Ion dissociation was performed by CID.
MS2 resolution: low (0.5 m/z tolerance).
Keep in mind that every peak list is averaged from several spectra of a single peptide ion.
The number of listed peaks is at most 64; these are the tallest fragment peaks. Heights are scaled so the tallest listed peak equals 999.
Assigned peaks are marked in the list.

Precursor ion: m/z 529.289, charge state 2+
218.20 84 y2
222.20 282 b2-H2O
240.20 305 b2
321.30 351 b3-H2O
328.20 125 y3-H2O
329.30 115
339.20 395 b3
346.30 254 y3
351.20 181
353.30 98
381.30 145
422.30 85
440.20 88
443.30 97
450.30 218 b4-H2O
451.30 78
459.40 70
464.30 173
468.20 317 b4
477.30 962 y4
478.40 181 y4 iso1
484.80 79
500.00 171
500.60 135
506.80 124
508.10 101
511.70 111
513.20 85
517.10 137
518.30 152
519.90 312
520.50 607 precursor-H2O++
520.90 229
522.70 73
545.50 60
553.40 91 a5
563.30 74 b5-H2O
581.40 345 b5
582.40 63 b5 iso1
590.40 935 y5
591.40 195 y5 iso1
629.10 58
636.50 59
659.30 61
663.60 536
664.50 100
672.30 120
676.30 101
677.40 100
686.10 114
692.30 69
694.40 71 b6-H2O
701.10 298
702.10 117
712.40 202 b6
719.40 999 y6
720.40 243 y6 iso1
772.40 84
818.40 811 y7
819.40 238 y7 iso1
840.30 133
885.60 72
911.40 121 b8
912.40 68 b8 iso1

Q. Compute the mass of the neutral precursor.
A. Neutral mass = 2 × (m/z − 1.00728) = 1056.563 Da.

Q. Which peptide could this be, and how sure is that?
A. Q[-17.0265]KVELMQAK, 99%

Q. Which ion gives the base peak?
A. What appears at m/z 719.40 is y6, namely the last 6 residues (ELMQAK), charge 1+.

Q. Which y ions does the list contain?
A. y2, y3, y4, y5, y6 and y7.

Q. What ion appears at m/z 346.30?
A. m/z 346.30 represents y3, namely the last 3 residues (QAK), charge 1+.